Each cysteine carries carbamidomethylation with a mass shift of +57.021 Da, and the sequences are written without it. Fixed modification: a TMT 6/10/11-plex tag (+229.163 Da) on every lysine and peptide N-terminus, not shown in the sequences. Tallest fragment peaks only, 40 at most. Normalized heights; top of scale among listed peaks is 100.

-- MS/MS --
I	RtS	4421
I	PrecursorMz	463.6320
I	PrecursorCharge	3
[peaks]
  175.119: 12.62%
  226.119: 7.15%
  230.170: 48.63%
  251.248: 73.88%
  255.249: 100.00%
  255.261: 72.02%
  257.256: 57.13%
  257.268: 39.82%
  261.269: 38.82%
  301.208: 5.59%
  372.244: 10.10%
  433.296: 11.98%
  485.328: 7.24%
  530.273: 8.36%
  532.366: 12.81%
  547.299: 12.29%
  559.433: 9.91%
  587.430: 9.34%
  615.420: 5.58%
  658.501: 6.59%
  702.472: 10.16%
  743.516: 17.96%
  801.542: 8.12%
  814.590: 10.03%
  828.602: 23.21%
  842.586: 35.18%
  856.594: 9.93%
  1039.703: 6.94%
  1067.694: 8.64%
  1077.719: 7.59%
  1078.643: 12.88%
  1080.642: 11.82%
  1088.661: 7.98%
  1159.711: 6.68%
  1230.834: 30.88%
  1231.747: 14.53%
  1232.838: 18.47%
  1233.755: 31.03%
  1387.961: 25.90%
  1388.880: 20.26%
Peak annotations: y1 (175.12); y4 (547.30); b1 (301.21); b2 (372.24); b3 (485.33); b4 (842.59); b6 (1067.69); y4-17 (530.27); a4 (814.59); a6 (1039.70); p (1388.88); cleaved tag (230.17)
Matches: {"AALKPQFR": 0.90}
Elemental formula: C59[13C]8H111N15[15N]2O14
Calculated monoisotopic mass: 1387.8705 Da
Precursor error: +2.6 ppm
Intensity explained: 21%
Bond coverage: 6 of 7
Source protein: ATP synthase F1 subunit epsilon (A0A3Q2G902)
Taxon: Cyprinodon variegatus
Precursor neutral mass: 1387.874 Da

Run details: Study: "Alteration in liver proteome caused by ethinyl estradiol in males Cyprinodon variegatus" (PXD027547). Sample origin: Cyprinodon variegatus. Conditions of this sample: run type: fraction series; material: liver; sex: male; TMT mix: 5 ethinyl estradiol 100 ng/L pools and 5 solvent control (DMSO) pools; time: 7 days exposure. The enzyme used for digestion was trypsin. Recorded on LTQ Orbitrap Elite.